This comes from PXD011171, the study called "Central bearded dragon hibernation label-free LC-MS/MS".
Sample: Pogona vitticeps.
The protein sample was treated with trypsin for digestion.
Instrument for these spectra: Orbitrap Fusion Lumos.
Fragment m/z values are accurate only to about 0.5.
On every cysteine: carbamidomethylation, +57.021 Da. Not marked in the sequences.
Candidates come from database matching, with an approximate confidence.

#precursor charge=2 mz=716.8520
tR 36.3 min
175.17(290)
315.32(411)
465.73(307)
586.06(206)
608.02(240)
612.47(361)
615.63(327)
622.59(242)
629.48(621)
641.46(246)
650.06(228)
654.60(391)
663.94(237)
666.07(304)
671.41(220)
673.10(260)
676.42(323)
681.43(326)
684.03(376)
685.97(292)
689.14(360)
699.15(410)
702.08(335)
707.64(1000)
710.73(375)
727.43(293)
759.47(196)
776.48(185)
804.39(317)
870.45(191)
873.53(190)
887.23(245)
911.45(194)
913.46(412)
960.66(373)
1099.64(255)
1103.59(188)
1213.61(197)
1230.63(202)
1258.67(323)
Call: AMNGESVDGRQIR, 99%
PTMs: none | Precursor mass error: +0.4 ppm | Bonds covered: 5 of 12 | Neutral mass: 1431.689 Da | Order not fixed by the main ion series: N3-E5, S6-D8, G9-I12
Peak identities:
175.17(290) <y1 or a2>
315.32(411) <none>
465.73(307) <y8 2+>
586.06(206) <none>
608.02(240) <none>
612.47(361) <none>
615.63(327) <none>
622.59(242) <none>
629.48(621) <y5>
641.46(246) <none>
650.06(228) <none>
654.60(391) <none>
663.94(237) <none>
666.07(304) <none>
671.41(220) <b7-H2O>
673.10(260) <none>
676.42(323) <none>
681.43(326) <y12 2+>
684.03(376) <none>
685.97(292) <none>
689.14(360) <none>
699.15(410) <none>
702.08(335) <none>
707.64(1000) <p-H2O 2+>
710.73(375) <none>
727.43(293) <y6-NH3>
759.47(196) <none>
776.48(185) <none>
804.39(317) <b8>
870.45(191) <none>
873.53(190) <none>
887.23(245) <none>
911.45(194) <none>
913.46(412) <none>
960.66(373) <none>
1099.64(255) <y10-NH3>
1103.59(188) <none>
1213.61(197) <y11-NH3>
1230.63(202) <y11>
1258.67(323) <b12>